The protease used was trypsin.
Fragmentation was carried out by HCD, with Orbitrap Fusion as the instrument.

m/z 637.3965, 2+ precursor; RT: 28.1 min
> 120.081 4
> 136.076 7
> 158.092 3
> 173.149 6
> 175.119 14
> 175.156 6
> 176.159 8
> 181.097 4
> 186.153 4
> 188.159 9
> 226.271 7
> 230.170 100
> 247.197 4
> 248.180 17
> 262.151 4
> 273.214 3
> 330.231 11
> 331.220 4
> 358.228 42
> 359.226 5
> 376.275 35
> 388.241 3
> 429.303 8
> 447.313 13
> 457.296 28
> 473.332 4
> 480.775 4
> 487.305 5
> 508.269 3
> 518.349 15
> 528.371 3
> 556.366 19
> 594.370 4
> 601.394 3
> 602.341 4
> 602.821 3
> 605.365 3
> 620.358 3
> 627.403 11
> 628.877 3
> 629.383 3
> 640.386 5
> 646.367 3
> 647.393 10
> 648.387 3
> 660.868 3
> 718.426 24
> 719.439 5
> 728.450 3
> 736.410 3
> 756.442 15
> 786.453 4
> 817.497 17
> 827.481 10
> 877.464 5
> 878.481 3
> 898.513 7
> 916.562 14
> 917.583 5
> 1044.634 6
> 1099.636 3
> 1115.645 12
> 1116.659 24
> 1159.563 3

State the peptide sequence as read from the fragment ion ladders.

The uncharged mass of the precursor at m/z 637.3965 (2+) is 1272.778 Da.

y ladder, read from the C-terminal end, beginning with water plus a proton (19.018):
y1 376.275: +357.257 = K(+229.16)
y2 447.313: +71.038 = A
y3 518.349: +71.036 = A
y4 647.393: +129.044 = E
y5 718.426: +71.033 = A
y6 817.497: +99.071 = V
y7 916.562: +99.065 = V
Whole peptide (MH+) minus the last y ion: 357.22 = Q with the terminal +229.16

b series (read from the N-terminus; start 1.007, a proton):
b1 358.228: +357.221 = Q with the terminal +229.16
b2 457.296: +99.068 = V
b3 556.366: +99.070 = V
b4 627.403: +71.037 = A
b5 756.442: +129.039 = E
b6 827.481: +71.039 = A
b7 898.513: +71.032 = A
Between the last b ion and the whole peptide (MH+ - H2O): 357.26 = K(+229.16)

(tmt)-QVVAEAAK(tmt) is the matched peptide, and its calculated mass is 1272.781 Da.

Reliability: very strong
Fragment matches: 230.17 [intact tag] | 330.23 [a1+] | 358.23 [b1+] | 376.28 [y1+] | 429.30 [a2+] | 447.31 [y2+] | 457.30 [b2+] | 518.35 [y3+] | 528.37 [a3+] | 556.37 [b3+] | 627.40 [b4+] | 628.88 [parent-NH3++] | 629.38 [y4-H2O+] | 647.39 [y4+] | 718.43 [y5+] | 728.45 [a5+] | 756.44 [b5+] | 817.50 [y6+] | 827.48 [b6+] | 898.51 [b7+] | 916.56 [y7+]